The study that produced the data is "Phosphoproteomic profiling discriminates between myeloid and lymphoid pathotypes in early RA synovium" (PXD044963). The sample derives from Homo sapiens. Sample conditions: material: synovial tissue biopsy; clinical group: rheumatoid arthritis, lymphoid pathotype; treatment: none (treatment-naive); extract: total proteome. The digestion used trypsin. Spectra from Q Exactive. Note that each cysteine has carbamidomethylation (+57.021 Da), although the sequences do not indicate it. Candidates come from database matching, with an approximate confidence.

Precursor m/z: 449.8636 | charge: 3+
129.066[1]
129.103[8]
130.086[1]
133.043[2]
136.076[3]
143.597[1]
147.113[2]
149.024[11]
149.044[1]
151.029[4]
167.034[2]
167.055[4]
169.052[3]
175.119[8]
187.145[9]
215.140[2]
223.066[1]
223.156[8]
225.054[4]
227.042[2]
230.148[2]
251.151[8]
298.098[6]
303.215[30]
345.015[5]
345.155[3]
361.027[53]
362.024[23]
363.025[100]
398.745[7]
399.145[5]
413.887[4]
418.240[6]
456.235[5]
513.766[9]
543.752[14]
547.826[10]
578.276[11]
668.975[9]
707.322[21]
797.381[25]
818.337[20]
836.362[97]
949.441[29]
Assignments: y1+ = 175.12, y2+ = 303.22, y3+ = 418.24, y4+ = 578.28, y5+ = 707.32, y6+ = 836.36, y7+ = 949.44, y8++ = 543.75, b3+ = 399.15, y2-NH3++ = 143.60, y5-H2O++ = 345.16, y6-H2O+ = 818.34, int(HI-CO) = 223.16, int(HI) = 251.15, int(CH) = 298.10, imm(C(cam)) = 133.04
Possible sequences:
  TCHIQ(deam)ECDKR 99%
Mods: deamidation on Q5
Molecular formula: C52H86N18O20S2
Theoretical neutral mass: 1346.5707 Da
Share of listed intensity explained: 46%
Bond coverage: 8 of 9
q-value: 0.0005
Organism: Homo sapiens
Precursor neutral mass: 1346.569 Da